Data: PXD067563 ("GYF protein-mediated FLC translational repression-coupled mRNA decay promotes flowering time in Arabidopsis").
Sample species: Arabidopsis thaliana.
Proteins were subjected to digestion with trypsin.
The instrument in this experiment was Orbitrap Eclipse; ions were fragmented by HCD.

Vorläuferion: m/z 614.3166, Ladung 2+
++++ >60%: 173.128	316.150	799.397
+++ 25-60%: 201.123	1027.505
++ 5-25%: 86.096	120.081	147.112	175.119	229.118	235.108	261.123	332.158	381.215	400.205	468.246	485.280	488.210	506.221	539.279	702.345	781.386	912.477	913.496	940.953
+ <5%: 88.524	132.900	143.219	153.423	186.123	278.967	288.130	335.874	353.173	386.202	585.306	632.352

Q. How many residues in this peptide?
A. It contains 11 residues.

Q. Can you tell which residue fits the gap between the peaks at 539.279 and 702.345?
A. The difference is 163.066, which corresponds to tyrosine (Y), residue mass 163.063.

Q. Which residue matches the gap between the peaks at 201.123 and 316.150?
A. The spacing comes out at 115.027. That corresponds to aspartate (D), residue mass 115.027.

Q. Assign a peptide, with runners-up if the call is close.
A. SLDLPYASSFK
Match confidence: near certain, 99%

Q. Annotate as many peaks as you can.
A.
immonium L/I: 86.096
immonium F: 120.081
y1: 147.112
a2: 173.128
b2: 201.123
internal-LD: 229.118
internal-YA: 235.108
internal-PY: 261.123
b3: 316.150
internal-PYA: 332.158
y3: 381.215
y7²⁺: 400.205
y4: 468.246
internal-PYASS: 506.221
y5: 539.279
y6: 702.345
y7-H2O: 781.386
y7: 799.397
y8: 912.477
y9: 1027.505

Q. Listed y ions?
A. y1, y3, y4, y5, y6, y7, y8 and y9.